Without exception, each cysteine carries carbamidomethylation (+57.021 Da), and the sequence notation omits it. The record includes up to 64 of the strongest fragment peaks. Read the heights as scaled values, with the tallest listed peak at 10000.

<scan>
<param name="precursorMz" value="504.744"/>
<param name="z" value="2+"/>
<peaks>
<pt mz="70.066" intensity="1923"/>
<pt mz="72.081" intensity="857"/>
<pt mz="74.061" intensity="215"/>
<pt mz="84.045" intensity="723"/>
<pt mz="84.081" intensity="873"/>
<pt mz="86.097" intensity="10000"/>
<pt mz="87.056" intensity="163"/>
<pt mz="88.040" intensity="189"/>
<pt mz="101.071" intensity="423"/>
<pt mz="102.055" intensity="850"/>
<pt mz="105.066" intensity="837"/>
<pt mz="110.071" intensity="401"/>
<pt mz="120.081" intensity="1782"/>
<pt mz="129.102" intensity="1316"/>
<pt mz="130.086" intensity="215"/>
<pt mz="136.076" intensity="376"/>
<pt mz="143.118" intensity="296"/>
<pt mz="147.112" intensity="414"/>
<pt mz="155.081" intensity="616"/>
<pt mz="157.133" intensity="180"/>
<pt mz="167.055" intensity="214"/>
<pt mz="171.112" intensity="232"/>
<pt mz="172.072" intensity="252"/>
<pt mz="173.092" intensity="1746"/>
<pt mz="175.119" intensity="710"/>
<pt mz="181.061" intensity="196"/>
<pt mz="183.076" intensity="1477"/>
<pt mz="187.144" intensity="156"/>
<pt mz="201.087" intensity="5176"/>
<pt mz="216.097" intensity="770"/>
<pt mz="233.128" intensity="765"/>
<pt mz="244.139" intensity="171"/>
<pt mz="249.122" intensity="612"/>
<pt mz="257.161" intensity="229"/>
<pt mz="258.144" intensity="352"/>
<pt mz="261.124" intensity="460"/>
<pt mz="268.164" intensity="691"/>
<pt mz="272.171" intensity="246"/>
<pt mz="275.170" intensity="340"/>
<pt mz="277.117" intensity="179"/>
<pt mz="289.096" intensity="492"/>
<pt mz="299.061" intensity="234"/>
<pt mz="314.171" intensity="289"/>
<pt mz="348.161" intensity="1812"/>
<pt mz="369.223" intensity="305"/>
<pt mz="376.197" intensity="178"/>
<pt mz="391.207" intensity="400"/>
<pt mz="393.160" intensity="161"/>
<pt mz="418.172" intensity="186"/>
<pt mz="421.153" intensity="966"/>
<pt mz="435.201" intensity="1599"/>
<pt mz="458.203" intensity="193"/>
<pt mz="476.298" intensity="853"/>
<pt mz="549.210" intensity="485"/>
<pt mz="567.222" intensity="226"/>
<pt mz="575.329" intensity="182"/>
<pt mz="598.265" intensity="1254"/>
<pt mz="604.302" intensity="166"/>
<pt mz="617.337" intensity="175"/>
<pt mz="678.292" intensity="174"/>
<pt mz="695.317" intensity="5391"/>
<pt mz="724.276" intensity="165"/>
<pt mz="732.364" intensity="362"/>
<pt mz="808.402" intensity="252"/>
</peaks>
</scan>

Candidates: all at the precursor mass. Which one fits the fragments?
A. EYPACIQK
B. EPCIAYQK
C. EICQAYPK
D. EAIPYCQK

D, EAIPYCQK.

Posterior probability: 99%
Fragment matches:
mz,ion
70.07,immonium P
84.05,immonium E-H2O
84.08,immonium K-NH3
86.10,immonium L/I
101.07,immonium Q
102.06,a1
129.10,y1-H2O
130.09,y1-NH3
136.08,immonium Y
147.11,y1
173.09,a2
183.08,b2-H2O
201.09,b2
233.13,internal-PY-CO
257.16,y2-H2O
258.14,y2-NH3
261.12,internal-PY
275.17,y2
289.10,internal-CQ
314.17,b3
348.16,y5^2
418.17,y3-NH3
421.15,internal-PYC
435.20,y3
549.21,internal-PYCQ
598.27,y4
678.29,y5-NH3
695.32,y5
808.40,y6